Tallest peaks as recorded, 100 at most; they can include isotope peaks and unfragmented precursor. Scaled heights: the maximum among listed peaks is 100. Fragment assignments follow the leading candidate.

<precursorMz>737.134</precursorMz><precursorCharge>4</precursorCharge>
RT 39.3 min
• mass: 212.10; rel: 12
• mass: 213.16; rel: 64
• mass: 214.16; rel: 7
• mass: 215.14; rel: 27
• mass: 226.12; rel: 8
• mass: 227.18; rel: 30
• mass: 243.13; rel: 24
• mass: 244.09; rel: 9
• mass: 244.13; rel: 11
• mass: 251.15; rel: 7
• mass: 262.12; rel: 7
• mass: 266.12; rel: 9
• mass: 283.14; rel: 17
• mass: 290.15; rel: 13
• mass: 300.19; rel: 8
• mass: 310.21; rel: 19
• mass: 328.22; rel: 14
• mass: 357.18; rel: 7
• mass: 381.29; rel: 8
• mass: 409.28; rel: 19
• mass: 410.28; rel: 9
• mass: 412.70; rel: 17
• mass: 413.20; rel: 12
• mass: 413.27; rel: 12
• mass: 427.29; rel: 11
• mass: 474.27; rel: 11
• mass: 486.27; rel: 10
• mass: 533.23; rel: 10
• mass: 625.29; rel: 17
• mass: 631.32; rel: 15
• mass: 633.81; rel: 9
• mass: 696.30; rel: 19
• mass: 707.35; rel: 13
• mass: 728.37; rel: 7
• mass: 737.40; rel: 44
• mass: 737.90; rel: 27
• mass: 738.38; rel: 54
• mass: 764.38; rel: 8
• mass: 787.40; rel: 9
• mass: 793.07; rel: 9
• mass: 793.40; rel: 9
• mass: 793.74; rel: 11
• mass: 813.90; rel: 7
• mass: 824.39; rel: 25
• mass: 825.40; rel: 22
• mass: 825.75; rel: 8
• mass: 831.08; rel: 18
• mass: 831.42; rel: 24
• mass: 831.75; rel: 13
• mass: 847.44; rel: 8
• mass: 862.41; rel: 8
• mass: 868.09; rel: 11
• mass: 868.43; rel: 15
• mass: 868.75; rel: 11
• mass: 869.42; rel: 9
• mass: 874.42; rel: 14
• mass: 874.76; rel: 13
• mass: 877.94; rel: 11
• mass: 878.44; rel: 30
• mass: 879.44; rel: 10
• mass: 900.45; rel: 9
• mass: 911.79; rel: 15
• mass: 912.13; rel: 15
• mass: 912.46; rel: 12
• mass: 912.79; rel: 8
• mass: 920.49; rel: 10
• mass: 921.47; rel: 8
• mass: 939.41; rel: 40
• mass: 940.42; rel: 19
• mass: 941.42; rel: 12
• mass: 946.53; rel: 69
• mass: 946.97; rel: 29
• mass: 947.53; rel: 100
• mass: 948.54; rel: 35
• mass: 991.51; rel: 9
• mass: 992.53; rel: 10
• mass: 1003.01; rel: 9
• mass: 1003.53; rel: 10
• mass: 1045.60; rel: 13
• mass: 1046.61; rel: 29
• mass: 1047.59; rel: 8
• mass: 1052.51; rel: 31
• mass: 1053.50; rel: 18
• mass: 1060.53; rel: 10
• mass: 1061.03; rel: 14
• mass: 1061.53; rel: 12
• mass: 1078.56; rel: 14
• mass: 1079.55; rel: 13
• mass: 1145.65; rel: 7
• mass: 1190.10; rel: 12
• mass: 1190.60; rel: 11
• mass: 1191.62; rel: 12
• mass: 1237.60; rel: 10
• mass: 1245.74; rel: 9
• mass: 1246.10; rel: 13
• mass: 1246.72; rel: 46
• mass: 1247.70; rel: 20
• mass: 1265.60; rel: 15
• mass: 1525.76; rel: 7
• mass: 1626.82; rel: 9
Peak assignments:
mz,ion
290.15,y2
533.23,y4
696.30,y5
824.39,y6
412.70,y6++
939.41,y7
1052.51,y8
1265.60,y10
1525.76,y12
1626.82,y13
813.90,y13++
877.94,y14++
631.32,y15+++
1003.01,y16++
1060.53,y17++
707.35,y17+++
793.07,y20+++
1246.10,y21++
831.08,y21+++
911.79,y23+++
213.16,b2
1191.62,b11
1237.60,y21-NH3++
357.18,int LEN
474.27,int LFNV
214.16,b2 isotope
413.20,y6++ isotope
825.40,y6 isotope
831.42,y21+++ isotope
831.75,y21+++ 2nd isotope
912.13,y23+++ isotope
912.46,y23+++ 2nd isotope
940.42,y7 isotope
941.42,y7 2nd isotope
1061.03,y17++ isotope
1061.53,y17++ 2nd isotope
Assignment: VLLENSGLDIHQTLFNVIDKYNEDR (99%)
Modified residues: none | Formula: C130H205N35O43 | Backbone bonds with an ion: 16 of 24 | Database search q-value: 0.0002 | Measured neutral mass: 2944.507 Da

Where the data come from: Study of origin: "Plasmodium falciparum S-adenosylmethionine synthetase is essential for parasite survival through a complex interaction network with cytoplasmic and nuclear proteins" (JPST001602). Sample conditions: organism: Plasmodium falciparum; strain: NF54; extract: streptavidin pull-down of biotinylated proteins; method: nanoLC-MS/MS Orbitrap Exploris 480 DDA positive mode. Enzyme: trypsin. Ion dissociation was performed by HCD.